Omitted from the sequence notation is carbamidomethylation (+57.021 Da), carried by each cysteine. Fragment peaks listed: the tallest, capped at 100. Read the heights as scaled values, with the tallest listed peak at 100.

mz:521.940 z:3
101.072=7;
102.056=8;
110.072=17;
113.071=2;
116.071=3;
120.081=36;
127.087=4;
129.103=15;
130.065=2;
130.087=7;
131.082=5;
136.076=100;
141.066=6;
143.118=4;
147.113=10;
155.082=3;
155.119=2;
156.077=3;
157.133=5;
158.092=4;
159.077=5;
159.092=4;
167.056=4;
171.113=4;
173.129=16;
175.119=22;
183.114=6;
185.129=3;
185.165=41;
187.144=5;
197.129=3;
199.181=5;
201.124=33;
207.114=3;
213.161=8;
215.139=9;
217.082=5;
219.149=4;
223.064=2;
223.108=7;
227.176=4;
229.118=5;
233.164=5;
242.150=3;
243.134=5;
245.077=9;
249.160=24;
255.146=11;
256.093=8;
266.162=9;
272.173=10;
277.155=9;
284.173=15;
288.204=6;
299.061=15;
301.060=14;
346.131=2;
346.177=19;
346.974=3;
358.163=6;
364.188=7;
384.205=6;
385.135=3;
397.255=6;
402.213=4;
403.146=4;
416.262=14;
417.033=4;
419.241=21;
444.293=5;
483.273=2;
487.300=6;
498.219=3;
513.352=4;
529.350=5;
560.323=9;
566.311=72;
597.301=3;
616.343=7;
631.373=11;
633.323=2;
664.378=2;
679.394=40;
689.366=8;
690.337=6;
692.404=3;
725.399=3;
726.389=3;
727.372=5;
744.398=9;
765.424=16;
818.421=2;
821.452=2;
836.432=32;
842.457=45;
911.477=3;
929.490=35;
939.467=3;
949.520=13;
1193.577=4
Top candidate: VLGTDELFEYLHK (99%)
Calculated monoisotopic mass: 1562.7981 Da
Share of listed intensity explained: 34%
Backbone bonds with an ion: 9 of 12
Source protein: non-specific serine/threonine protein kinase (Tb09.211.4890, Q38D21)
Residues: 251-263
Species: Trypanosoma brucei
Residues whose order the peaks leave open: V1-L2, G3-T4, D5-E6
Peak annotations: imm(Y) (136.076); a2 (185.165); imm(F) (120.081); y6 (836.432); imm(H) (110.072); y1-H2O (129.103); y2 (284.173); y7 (949.520); y1 (147.113); y2-H2O (266.162); y4 (560.323); b2 (213.161); y5 (689.366); imm(E) (102.056); y1-NH3 (130.087); y3 (397.255); internal-DEL (358.163); y9 (1193.577); internal-GTDE (403.146); y9++ (597.301); y6-H2O (818.421)

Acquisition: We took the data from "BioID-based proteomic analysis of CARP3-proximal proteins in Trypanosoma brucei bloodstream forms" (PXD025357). Sampled organism(s): Trypanosoma brucei. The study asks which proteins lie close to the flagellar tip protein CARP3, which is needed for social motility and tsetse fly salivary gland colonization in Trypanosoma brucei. Sample conditions: material: cells; time: bloodstream form. The digesting enzyme was trypsin. MS/MS acquired on Q Exactive. Peaks come from MaxQuant's processed lists, in which most multiply charged fragments are given as 1+.